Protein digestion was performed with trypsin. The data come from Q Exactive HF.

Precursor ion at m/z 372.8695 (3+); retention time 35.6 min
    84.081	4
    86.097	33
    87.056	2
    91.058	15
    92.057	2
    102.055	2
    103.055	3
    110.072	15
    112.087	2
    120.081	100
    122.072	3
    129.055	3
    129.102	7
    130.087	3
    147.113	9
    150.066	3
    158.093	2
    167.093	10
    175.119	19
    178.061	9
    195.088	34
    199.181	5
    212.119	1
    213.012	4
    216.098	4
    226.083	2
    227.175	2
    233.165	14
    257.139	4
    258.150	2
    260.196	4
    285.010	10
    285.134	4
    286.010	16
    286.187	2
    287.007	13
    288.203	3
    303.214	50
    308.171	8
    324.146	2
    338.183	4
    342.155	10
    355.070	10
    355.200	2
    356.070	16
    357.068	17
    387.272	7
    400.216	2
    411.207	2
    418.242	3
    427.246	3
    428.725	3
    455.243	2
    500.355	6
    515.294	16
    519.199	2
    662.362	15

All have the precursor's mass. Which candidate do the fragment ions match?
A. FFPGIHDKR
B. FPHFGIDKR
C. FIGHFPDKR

The answer is FIGHFPDKR, option C. Ion types: b and y; matched: 3 for A, 3 for B and 9 for C.

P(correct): 99%
Peak annotations: 84.08: imm(K-17), 86.10: imm(L/I), 110.07: imm(H), 112.09: imm(R-17), 120.08: imm(F), 158.09: y1-17, 167.09: internal-GH-28, 175.12: y1, 195.09: internal-GH, 233.17: a2, 257.14: internal-HF-28, 258.15: y4^2, 285.13: internal-HF, 286.19: y2-17, 303.21: y2, 308.17: internal-IGH, 342.16: internal-GHF, 400.22: y6^2, 418.24: y3, 427.25: a4, 428.73: y7^2, 455.24: b4, 515.29: y4, 662.36: y5